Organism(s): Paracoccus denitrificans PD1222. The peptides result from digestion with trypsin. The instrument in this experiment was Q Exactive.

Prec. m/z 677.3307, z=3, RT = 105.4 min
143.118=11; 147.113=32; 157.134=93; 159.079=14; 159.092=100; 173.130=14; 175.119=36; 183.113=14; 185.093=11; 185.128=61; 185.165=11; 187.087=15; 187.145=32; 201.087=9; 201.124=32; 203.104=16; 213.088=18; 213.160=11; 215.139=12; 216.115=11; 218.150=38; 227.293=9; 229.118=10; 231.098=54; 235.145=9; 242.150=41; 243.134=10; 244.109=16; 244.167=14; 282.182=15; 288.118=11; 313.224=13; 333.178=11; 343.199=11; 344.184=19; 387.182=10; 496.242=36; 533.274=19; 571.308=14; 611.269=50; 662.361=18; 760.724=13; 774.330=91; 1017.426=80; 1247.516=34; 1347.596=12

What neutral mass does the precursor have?
Neutral mass = 3 × (m/z − 1.00728) = 2028.970 Da.

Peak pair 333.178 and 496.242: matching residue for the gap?
That is a gap of 163.064, so it matches tyrosine (Y) (residue mass 163.063).

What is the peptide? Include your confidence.
ALGVTEIVTEGWYDYDAK
Est. probability: 99%

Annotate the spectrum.
y1 = 147.113 | y2 = 218.150 | y3 = 333.178 | y4 = 496.242 | y5 = 611.269 | y6 = 774.330 | y8 = 1017.426 | y10 = 1247.516 | b2 = 185.128 | b3 = 242.150 | b6 = 571.308 | y2-NH3 = 201.124 | a2 = 157.134 | IV-CO internal = 185.165 | TE-CO internal = 203.104 | TE-H2O internal = 213.088 | IV internal = 213.160 | EI-CO internal = 215.139 | GW-CO internal = 216.115 | TE internal = 231.098 | EI internal = 243.134 | GW internal = 244.109 | TEG internal = 288.118 | TEI internal = 344.184 | imm(W) = 159.092

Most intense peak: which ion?
Ion: imm(W). m/z: 159.092. Corresponds to the immonium ion of tryptophan.

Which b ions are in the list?
b2, b3 and b6.

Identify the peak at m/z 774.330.
At m/z 774.330: y6, corresponding to the last 6 residues (YDYDAK), charge 1+.